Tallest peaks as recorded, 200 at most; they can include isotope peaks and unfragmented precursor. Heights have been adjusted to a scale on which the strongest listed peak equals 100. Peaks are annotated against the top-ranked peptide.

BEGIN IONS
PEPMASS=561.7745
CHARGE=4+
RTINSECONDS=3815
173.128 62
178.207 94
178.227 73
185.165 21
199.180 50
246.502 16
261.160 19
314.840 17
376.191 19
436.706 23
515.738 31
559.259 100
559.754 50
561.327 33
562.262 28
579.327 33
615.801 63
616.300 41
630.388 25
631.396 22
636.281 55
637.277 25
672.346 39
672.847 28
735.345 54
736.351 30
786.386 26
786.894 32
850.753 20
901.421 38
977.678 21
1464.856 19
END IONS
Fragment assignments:
173.13 a2
376.19 y4
436.71 y8²⁺
515.74 y10²⁺
559.26 y11²⁺
615.80 y12²⁺
616.30 y12²⁺+i
636.28 y6
672.35 y13²⁺
672.85 y13²⁺+i
735.35 y7
736.35 y7+i
786.39 y15²⁺
786.89 y15²⁺+i
901.42 b7
Best candidate: SLDK[GG]DPMLLSGTHVMEGSGR
Confidence: 90%
Other candidates: none
Mods: a diglycine remnant of ubiquitin on K4; Molecular formula: C92H154N28O33S2; Calculated mass: 2243.0675 Da; Mass error: +0.6 ppm; Explained intensity: 53%; Cleavages seen: 9 of 19; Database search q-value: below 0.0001; Protein match: Plasma membrane calcium-transporting ATPase 4 (ATP2B4, P23634); Taxon: Homo sapiens; Precursor neutral mass: 2243.069 Da

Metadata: The analysed material came from Homo sapiens. Recorded for this sample: strain: HEK293T; material: cells; genotype: mysterin wild type overexpression; extract: K-ε-GG ubiquitin remnant peptide enrichment. Proteolysis was carried out with trypsin. Peptides were fragmented with HCD and the spectra were recorded on Orbitrap Fusion Lumos.